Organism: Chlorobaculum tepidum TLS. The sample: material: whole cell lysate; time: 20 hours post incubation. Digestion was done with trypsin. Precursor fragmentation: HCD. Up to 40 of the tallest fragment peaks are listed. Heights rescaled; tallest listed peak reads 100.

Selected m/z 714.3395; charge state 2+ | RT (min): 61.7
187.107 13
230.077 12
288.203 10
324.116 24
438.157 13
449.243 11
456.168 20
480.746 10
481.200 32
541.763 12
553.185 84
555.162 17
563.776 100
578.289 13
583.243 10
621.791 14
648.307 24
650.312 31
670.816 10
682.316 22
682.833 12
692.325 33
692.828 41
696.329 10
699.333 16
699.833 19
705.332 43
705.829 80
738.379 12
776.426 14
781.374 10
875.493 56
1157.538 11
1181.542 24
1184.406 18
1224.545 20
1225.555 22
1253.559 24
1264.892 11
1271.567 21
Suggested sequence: SVDNDVVVSTTNR + a sodium ion in place of a proton (+21.982 Da) (site open)
Confidence in the match: 0.90
Precursor neutral mass: 1426.664 Da
Fragment annotation: 187.11 = b(2)+ | 230.08 = int. ND | 324.12 = b(3)+ | 438.16 = b(4)+ | 553.19 = b(5)+ | 578.29 = y(5)+ | 670.82 = y(12)++ | 705.33 = prec-H2O++ | 705.83 = prec-NH3++ | 776.43 = y(7)+ | 875.49 = y(8)+ | 1224.55 = y(11)-NH3+ | 1225.56 = y(11)-NH3+ isotope | 1253.56 = b(12)+